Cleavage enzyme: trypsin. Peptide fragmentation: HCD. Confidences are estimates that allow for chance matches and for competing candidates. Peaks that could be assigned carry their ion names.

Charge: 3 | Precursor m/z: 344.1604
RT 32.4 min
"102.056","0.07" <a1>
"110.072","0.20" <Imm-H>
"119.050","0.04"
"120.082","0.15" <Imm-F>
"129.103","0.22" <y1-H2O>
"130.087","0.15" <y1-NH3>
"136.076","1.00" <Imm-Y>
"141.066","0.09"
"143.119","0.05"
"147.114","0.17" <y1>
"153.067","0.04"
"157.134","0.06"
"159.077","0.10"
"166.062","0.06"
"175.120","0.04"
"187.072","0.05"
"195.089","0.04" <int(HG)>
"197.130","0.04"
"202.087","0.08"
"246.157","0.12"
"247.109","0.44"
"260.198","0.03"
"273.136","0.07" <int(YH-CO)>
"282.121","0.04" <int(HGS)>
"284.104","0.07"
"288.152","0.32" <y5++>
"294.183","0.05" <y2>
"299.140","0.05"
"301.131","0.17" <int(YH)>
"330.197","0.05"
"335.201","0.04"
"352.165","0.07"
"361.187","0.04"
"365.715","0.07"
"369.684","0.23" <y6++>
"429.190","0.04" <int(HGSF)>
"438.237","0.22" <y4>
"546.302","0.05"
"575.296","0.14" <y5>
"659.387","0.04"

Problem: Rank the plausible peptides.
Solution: EYYHGSFK (confident)

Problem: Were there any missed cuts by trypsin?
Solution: No site was missed.

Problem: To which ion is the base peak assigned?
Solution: m/z 136.076, ion Imm-Y, the immonium ion of tyrosine.